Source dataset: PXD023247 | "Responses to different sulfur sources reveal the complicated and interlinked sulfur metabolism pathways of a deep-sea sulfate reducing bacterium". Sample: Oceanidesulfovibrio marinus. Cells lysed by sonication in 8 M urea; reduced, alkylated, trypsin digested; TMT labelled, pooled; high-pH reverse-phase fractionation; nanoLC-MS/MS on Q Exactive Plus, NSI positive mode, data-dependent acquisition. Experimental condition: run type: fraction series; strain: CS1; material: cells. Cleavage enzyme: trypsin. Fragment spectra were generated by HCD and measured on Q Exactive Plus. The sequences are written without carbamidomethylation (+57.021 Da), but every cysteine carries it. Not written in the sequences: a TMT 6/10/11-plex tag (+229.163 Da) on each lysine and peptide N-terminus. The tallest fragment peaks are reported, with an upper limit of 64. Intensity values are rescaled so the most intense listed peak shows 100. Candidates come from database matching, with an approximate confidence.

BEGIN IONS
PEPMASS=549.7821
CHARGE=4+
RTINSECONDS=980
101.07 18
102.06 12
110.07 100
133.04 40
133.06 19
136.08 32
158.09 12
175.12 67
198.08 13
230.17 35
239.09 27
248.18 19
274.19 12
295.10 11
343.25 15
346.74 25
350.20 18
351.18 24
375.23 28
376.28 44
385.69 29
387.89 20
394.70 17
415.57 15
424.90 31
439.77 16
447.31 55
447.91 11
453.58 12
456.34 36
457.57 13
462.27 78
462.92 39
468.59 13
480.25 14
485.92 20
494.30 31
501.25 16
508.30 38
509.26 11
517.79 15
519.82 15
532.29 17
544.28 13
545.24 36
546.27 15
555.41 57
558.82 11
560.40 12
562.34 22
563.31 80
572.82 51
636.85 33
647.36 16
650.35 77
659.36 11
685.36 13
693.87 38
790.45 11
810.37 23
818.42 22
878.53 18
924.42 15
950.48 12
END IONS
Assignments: 175.12 = y1 +R, 274.19 = y2 +V, 375.23 = y3 +T, 462.27 = y4 +S, 563.31 = y5 +T, 650.35 = y6 +S, 810.37 = y7 +C, 924.42 = y8 +N, 343.25 = b1 +L, 456.34 = b2 +I, 555.41 = b3 +V, 346.74 = b4 2+ +H, 878.53 = b6 +AD, 439.77 = b6 2+, 508.30 = b7 2+ +H, 572.82 = b8 2+ +E, 636.85 = b9 2+ +Q, 424.90 = b9 3+, 693.87 = b10 2+ +N, 462.92 = b10 3+, 158.09 = y1-NH3, 685.36 = b10-NH3 2+, 101.07 = imm(Q), 102.06 = imm(E), 110.07 = imm(H), 133.04 = imm(C(cam)), 230.17 = whole tag
Plausible peptides: {"LIVHADHEQNCSTSTVR": "almost certain, 99%"}
Chemical formula: C88[13C]4H151N28[15N]O31S
Calculated mass: 2195.0956 Da
Precursor mass error: +1.7 ppm
Cleavages seen: 15 of 16
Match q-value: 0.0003
Measured neutral mass: 2195.099 Da
Cleavage: one end was not made by the enzyme
Order not fixed by the main ion series: A5-D6